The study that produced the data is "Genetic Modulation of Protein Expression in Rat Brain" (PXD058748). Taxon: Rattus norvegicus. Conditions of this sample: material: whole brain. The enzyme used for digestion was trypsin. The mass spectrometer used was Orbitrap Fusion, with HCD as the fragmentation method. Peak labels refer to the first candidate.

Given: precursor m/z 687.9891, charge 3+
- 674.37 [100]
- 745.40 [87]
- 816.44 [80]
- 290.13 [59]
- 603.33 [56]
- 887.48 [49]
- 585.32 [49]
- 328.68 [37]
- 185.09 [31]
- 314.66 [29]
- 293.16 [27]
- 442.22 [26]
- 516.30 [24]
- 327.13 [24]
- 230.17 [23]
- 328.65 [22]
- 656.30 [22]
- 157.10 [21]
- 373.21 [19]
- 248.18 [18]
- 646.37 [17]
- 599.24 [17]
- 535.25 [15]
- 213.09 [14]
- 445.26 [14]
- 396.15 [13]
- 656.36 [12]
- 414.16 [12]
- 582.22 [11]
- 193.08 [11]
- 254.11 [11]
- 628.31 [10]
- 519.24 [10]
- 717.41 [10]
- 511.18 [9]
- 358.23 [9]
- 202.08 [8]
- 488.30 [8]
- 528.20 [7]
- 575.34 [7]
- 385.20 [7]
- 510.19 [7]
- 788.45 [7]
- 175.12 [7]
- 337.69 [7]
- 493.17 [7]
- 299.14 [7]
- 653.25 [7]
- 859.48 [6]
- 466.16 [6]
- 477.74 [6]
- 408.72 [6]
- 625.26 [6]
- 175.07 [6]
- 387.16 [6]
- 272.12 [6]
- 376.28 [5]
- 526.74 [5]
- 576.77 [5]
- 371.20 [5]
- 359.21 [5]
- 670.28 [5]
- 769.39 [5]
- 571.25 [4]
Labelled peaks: {"674.37": "b6", "745.40": "b7", "816.44": "b8", "290.13": "y3", "603.33": "b5", "887.48": "b9", "585.32": "b5-H2O", "185.09": "PS internal", "516.30": "b4", "327.13": "PDN internal", "230.17": "intact tag", "157.10": "PS-CO internal", "646.37": "a6", "599.24": "PDNSNA internal", "213.09": "PD internal", "445.26": "b3", "656.36": "b6-H2O", "414.16": "PDNS internal", "193.08": "y2", "717.41": "a7", "358.23": "b2", "202.08": "NS internal", "488.30": "a4", "528.20": "PDNSN internal", "575.34": "a5", "788.45": "a8", "859.48": "a9", "175.07": "y2-H2O", "387.16": "NSNA internal", "272.12": "y3-H2O"}
Proposed sequence: [TMT6plex]-GASASAAAAPDNSNAASEPSS
How sure: secure, 99%
Could also be: none in contention
Modified residues: a TMT 6/10/11-plex tag on the N-terminus
Formula: C79[13C]4H133N24[15N]O36
Mass error: +0.2 ppm
Share of listed intensity explained: 67%
Protein: Selenide, water dikinase 2 (rCG_40148, A0A8I6AUE8)
Protein positions: 311-331
Protein's organism: Rattus norvegicus
Order taken from the database: G1-A2, P10-E18